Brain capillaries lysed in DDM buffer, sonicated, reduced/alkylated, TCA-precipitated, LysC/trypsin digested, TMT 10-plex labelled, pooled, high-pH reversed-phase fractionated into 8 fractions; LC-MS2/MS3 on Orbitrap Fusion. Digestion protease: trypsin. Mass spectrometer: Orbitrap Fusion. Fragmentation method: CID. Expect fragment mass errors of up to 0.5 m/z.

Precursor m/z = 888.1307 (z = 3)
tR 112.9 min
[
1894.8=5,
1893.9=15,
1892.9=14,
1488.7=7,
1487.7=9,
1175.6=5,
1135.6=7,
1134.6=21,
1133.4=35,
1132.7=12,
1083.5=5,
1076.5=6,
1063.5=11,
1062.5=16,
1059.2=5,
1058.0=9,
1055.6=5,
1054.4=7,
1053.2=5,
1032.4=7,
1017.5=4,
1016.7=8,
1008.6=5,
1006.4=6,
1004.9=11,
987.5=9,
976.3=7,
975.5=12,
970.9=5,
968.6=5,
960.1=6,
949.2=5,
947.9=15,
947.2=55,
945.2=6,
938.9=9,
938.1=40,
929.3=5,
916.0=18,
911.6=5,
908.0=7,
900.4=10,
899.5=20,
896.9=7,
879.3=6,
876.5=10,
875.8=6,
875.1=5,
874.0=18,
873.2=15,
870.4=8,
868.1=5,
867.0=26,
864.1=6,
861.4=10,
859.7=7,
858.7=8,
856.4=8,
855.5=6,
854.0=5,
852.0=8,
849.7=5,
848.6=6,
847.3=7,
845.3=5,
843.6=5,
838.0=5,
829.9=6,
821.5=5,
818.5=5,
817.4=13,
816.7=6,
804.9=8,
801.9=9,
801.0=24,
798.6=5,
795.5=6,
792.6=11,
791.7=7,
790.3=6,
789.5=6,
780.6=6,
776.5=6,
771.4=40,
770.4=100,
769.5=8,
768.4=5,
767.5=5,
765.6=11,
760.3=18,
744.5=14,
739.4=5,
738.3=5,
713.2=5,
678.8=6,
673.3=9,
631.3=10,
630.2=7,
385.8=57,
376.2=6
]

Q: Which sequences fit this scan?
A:
  (tmt)-ELGC(cam)GAASGTPSGILYEPPAEK(tmt): near certain

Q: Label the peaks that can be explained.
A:
| m/z | ion |
|---|---|
| 376.2 | y(1) |
| 385.8 | y(5)++ |
| 673.3 | y(4) or y(10)++ |
| 678.8 | b(13)-H2O++ |
| 744.5 | b(14)++ |
| 765.6 | y(12)++ |
| 770.4 | y(5) |
| 771.4 | y(5) isotope |
| 801.0 | b(15)++ |
| 817.4 | b(6) |
| 818.5 | b(6) isotope |
| 870.4 | b(7)-H2O |
| 899.5 | y(6) |
| 900.4 | y(6) isotope |
| 938.1 | b(17)-H2O++ |
| 947.2 | b(17)++ |
| 975.5 | b(8) |
| 976.3 | b(8) isotope |
| 987.5 | y(18)++ |
| 1032.4 | b(9) |
| 1062.5 | y(7) |
| 1063.5 | y(7) isotope |
| 1133.4 | b(10) |
| 1134.6 | b(10) isotope |
| 1175.6 | y(8) |
| 1487.7 | b(14) |
| 1488.7 | b(14) isotope |
| 1892.9 | b(17) |
| 1893.9 | b(17) isotope |